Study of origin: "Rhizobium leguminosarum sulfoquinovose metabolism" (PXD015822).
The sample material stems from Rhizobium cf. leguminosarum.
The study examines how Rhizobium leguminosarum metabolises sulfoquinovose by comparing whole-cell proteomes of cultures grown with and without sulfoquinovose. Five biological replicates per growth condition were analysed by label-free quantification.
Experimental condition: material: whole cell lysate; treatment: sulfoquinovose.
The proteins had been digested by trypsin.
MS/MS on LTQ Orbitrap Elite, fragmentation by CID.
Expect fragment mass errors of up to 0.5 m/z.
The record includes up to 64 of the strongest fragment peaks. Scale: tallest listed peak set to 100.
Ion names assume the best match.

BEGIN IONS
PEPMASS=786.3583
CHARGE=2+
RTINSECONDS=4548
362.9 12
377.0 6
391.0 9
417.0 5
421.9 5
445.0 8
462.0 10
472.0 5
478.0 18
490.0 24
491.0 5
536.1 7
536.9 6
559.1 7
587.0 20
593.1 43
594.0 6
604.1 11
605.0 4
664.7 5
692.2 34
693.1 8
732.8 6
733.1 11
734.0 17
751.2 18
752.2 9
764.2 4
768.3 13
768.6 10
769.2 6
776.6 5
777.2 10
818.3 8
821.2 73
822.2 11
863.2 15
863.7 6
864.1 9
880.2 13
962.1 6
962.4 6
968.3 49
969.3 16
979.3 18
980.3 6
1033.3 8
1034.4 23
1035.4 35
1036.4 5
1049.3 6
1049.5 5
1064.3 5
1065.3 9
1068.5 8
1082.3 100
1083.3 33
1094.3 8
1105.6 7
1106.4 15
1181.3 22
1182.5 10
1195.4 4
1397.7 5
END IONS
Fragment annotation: {"y3 +MAR": 377.0, "y4 +T": 478.0, "y5 +D": 593.1, "y6 +V": 692.2, "y7 +E": 821.2, "y8 +F": 968.3, "y9 +N": 1082.3, "y10 +V": 1181.3, "y11^2 +F": 664.7, "b4": 391.0, "b5 +V": 490.0, "b6 +N": 604.1, "b7 +F": 751.2, "b8 +E": 880.2, "b9 +V": 979.3, "b10 +D": 1094.3, "b11 +T": 1195.4, "y9-H2O": 1064.3, "y9-NH3": 1065.3, "b5-H2O": 472.0, "b6-NH3": 587.0, "b7-H2O": 733.1, "b8-NH3": 863.2, "b9-NH3": 962.4, "a4": 362.9, "a5": 462.0, "precursor-H2O^2": 777.2, "b5 isotope": 491.0, "y5 isotope": 594.0, "b6 isotope": 605.0, "y6 isotope": 693.1, "b7 isotope": 752.2, "y7 isotope": 822.2, "y8 isotope": 969.3, "b9 isotope": 980.3, "y9 isotope": 1083.3, "y10 isotope": 1182.5}
Possible peptides: {"AGDFVNFEVDTMAR": 0.99}
PTMs: none
Calculated monoisotopic mass: 1570.7086 Da
Mass error: -4.2 ppm
Bonds covered: 9 of 13
Order not fixed by the main ion series: A1-D3, M12-R14